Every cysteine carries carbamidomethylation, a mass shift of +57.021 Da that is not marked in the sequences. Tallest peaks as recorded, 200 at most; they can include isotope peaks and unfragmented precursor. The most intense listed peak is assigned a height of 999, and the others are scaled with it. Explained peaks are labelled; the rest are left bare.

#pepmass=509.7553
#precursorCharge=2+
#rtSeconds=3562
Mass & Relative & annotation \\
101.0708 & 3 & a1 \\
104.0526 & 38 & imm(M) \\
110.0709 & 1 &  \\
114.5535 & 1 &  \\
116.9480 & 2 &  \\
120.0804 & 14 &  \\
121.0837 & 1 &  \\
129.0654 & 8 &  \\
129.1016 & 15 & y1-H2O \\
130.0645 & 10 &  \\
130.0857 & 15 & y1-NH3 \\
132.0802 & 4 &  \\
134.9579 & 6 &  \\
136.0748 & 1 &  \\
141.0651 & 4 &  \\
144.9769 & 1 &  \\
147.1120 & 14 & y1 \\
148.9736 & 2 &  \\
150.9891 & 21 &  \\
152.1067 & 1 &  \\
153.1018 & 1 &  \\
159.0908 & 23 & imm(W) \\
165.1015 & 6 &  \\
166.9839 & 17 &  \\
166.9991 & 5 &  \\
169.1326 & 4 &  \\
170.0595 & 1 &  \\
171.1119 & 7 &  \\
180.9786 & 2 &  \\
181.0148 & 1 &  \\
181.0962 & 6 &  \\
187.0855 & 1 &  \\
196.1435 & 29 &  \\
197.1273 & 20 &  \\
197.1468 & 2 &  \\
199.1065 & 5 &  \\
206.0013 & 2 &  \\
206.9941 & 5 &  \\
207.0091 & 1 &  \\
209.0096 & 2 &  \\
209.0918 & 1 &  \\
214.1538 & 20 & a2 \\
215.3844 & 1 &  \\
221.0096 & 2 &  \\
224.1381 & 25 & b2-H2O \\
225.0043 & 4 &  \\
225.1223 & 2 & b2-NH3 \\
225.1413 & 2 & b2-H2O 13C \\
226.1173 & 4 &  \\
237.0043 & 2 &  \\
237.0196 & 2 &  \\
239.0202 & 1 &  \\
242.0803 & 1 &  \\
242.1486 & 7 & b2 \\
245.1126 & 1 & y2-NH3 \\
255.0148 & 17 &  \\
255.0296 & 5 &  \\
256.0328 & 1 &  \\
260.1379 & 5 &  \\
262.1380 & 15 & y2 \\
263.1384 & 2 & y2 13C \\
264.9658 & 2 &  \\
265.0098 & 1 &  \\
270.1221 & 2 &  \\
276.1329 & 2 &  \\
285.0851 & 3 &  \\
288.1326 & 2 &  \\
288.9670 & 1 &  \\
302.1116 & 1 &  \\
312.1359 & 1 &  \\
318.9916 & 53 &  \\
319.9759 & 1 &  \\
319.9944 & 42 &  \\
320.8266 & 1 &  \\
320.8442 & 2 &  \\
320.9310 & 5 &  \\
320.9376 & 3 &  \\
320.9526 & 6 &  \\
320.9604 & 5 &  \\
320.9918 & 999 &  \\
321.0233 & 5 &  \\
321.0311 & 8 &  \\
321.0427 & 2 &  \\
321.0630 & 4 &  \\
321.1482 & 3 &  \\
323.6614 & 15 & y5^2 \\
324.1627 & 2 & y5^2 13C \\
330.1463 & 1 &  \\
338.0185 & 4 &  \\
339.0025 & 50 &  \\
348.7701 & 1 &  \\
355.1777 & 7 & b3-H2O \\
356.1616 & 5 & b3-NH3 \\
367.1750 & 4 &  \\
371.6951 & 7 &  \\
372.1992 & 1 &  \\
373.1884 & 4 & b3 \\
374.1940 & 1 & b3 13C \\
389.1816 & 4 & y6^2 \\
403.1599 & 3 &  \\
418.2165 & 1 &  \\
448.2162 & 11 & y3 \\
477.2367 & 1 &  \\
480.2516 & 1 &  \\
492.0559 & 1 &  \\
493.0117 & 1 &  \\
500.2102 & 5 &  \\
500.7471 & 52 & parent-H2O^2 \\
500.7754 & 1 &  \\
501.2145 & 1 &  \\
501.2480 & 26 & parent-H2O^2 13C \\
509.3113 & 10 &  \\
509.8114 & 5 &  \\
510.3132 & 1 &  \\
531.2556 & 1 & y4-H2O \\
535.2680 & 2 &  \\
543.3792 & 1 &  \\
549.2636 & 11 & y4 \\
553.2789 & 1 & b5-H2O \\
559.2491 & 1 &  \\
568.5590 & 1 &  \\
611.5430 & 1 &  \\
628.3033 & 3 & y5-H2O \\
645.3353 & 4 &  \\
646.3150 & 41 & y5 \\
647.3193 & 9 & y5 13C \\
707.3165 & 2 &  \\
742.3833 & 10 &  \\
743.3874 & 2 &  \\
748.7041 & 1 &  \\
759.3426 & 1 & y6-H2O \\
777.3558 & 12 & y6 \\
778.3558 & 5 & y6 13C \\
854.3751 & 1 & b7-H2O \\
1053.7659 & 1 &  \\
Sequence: QLMPTWDK, 0.99
Calculated monoisotopic mass: 1017.4954 Da
Error: +0.7 ppm
Share of listed intensity explained: 21%
Order taken from the database: Q1-L2

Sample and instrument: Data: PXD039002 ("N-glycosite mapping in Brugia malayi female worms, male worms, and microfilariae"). The sample analysed here came from Brugia malayi. Conditions of this sample: material: whole worms; time: adult female; treatment: PNGase F deglycosylation in 18O water; extract: total tryptic peptides (no enrichment). Peptides were produced with trypsin as the protease. Fragmentation was carried out by HCD, with Q Exactive as the instrument.